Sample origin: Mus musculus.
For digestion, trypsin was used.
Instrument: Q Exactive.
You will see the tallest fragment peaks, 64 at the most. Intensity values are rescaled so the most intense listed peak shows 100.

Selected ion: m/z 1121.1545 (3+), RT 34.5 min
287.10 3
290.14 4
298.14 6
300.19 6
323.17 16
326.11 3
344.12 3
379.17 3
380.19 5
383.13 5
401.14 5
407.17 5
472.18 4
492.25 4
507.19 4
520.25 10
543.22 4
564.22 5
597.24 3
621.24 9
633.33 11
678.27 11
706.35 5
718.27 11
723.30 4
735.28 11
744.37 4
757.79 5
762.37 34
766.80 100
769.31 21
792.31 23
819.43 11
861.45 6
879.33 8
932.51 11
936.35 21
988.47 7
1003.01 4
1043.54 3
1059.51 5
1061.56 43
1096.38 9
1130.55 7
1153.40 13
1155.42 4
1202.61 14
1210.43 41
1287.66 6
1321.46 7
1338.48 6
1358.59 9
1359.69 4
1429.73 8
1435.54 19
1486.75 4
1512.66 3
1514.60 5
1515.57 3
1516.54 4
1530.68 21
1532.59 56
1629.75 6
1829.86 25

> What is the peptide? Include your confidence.
TVVPGDHLLEPEAAGGGGGDPPQGGC[Carbamidomethyl]GSGGGGGGC[Carbamidomethyl]DR
Chance of being right: 0.99
Next best: -

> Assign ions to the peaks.
y2 290.14, y4 507.19, y5 564.22, y6 621.24, y7 678.27, y8 735.28, y9 792.31, y10 879.33, y11 936.35, y12 1096.38, y13 1153.40, y14 1210.43, y15 1338.48, y16 1435.54, y16^2 718.27, y17 1532.59, y17^2 766.80, b3 300.19, b7 706.35, b8 819.43, b9 932.51, b10 1061.56, b12 1287.66, b14 1429.73, b15 1486.75, b20 1829.86, y15-17 1321.46, y17-18 1514.60, y17-17 1515.57, y17-18^2 757.79, b10-18 1043.54, GGGD internal 287.10, PEA internal 298.14, PPQ internal 323.17, PPQG internal 380.19, PGDH internal 407.17, PGDHL internal 520.25, PPQGGC[Carbamidomethyl] internal 597.24, PGDHLL internal 633.33

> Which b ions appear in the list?
b3, b7, b8, b9, b10, b12, b14, b15 and b20.

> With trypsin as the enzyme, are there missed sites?
There are none.

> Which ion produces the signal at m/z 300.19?
The signal at m/z 300.19 is annotated b3: the first 3 residues (TVV), charge 1+.

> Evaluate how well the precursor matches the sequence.
theoretical_mz=1121.1567; error=-2.0 ppm.